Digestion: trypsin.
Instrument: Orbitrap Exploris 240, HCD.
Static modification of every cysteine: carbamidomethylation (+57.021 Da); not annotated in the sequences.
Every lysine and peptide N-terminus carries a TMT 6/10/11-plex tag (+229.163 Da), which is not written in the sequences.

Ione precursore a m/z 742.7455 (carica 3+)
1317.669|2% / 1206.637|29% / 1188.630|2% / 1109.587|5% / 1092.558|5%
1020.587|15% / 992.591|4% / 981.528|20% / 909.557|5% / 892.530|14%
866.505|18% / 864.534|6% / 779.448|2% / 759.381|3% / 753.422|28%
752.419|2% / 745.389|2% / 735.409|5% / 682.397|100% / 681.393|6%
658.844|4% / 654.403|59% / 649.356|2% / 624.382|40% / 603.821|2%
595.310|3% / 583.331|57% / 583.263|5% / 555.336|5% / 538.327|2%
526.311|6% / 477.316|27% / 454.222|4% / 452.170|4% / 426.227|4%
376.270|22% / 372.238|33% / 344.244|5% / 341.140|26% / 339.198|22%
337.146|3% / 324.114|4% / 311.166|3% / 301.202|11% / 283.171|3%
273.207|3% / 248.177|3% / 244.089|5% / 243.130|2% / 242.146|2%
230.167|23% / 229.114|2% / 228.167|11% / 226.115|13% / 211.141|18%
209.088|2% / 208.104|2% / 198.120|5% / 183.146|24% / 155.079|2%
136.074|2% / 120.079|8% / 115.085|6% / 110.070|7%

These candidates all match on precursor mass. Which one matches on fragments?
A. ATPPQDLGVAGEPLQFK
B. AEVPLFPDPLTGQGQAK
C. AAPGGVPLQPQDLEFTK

Candidate C.

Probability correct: 99%
Peak labels:
376.270  y(1)
477.316  y(2)
624.382  y(3)
753.422  y(4)
866.505  y(5)
981.528  y(6)
1109.587  y(7)
1206.637  y(8)
603.821  y(8) 2+
301.202  b(1)
372.238  b(2)
526.311  b(4)
583.331  b(5)
682.397  b(6)
779.448  b(7)
892.530  b(8)
1020.587  b(9)
735.409  y(4)-H2O
1092.558  y(7)-NH3
1188.630  y(8)-H2O
595.310  y(8)-NH3 2+
1317.669  y(9)-NH3
658.844  y(9)-H2O 2+
273.207  a(1)
344.244  a(2)
555.336  a(5)
654.403  a(6)
864.534  a(8)
992.591  a(9)
155.079  int. PG
183.146  int. PL-CO
198.120  int. QP-CO
211.141  int. PL
226.115  int. QP
229.114  int. DL
242.146  int. LQ
243.130  int. LE
244.089  int. QD
311.166  int. PGGV
339.198  int. PLQ
341.140  int. PQD
454.222  int. PQDL
583.263  int. PQDLE
120.079  immonium F
230.167  cleaved tag